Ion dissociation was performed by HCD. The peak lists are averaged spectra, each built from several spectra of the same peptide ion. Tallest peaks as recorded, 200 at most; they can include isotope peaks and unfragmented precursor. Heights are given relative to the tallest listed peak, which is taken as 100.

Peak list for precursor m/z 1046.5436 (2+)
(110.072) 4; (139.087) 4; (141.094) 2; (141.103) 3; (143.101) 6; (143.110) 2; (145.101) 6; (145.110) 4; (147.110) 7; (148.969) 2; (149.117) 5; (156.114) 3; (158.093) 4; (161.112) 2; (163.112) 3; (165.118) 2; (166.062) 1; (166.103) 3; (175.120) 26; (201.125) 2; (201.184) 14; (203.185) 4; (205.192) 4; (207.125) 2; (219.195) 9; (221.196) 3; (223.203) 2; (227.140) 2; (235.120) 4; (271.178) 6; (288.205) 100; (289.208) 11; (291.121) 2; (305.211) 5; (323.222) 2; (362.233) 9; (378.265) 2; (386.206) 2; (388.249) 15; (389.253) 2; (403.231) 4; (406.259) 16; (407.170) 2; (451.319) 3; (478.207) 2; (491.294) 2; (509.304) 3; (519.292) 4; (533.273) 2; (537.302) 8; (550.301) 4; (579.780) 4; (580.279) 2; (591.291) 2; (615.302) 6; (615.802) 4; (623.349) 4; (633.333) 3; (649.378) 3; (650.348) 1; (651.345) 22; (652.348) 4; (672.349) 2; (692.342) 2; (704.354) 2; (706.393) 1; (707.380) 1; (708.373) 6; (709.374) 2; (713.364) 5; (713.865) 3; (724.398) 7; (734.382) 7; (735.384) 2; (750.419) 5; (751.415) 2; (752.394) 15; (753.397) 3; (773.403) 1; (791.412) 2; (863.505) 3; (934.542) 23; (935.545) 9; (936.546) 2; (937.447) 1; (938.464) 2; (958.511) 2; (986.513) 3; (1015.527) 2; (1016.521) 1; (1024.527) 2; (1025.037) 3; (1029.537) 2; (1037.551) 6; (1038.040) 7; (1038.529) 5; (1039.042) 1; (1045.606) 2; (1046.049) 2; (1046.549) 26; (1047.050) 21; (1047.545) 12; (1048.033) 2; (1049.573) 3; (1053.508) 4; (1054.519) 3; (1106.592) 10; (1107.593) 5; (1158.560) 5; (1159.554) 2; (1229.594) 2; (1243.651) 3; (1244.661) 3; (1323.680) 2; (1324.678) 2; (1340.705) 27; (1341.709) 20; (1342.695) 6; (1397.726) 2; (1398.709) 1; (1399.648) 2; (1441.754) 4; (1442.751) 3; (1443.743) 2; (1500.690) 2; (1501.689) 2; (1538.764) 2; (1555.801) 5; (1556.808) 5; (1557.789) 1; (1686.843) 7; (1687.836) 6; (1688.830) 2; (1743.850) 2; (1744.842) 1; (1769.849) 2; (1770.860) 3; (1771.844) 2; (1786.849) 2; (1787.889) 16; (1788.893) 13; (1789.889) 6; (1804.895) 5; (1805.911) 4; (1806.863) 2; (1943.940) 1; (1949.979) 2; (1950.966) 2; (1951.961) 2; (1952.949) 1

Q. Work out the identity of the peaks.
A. 175.12 y_1; 288.21 y_2; 403.23 y_3; 550.30 y_4; 649.38 y_5; 750.42 y_6; 863.51 y_7; 934.54 y_8; 1049.57 y_9; 1106.59 y_10; 1243.65 y_11; 1340.71 y_12; 1441.75 y_13; 1555.80 y_14; 1686.84 y_15; 406.26 b_1; 537.30 b_2; 651.35 b_3; 752.39 b_4; 986.51 b_6; 1158.56 b_8; 579.78 b_8(2+); 1229.59 b_9; 615.30 b_9(2+); 1342.70 b_10; 1804.90 b_14; 158.09 y_1-NH3; 271.18 y_2-NH3; 386.21 y_3-NH3; 533.27 y_4-NH3; 1323.68 y_12-NH3; 1538.76 y_14-NH3; 519.29 b_2-H2O; 633.33 b_3-H2O; 734.38 b_4-H2O; 1324.68 b_10-H2O; 713.36 b_11-H2O(2+); 378.27 a_1; 509.30 a_2; 623.35 a_3; 724.40 a_4; 958.51 a_6; 1037.55 prec-H2O(2+); 1038.04 prec-NH3(2+); 1046.55 prec(2+); 201.13 int(TV); 207.13 int(PH-CO); 235.12 int(PH); 407.17 int(PHGD); 478.21 int(PHGDA); 591.29 int(PHGDAI); 110.07 immonium H; 305.21 cleaved tag; 289.21 y_2 13C; 580.28 b_8(2+) 13C; 615.80 b_9(2+) 13C; 652.35 b_3 13C; 713.87 b_11-H2O(2+) 13C; 735.38 b_4-H2O 13C; 751.42 y_6 13C; 753.40 b_4 13C; 935.55 y_8 13C; 936.55 y_8 13C2; 1038.53 prec-NH3(2+) 13C; 1039.04 prec-NH3(2+) 13C2; 1047.05 prec(2+) 13C; 1047.55 prec(2+) 13C2; 1048.03 prec(2+) 13C3; 1107.59 y_10 13C; 1159.55 b_8 13C; 1244.66 y_11 13C; 1341.71 y_12 13C; 1442.75 y_13 13C; 1443.74 y_13 13C2; 1556.81 y_14 13C; 1557.79 y_14 13C2; 1687.84 y_15 13C; 1688.83 y_15 13C2; 1805.91 b_14 13C

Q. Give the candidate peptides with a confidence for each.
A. (itraq8)-TMNTPHGDAITVFDLR
Confidence: 0.99
Other possibilities: none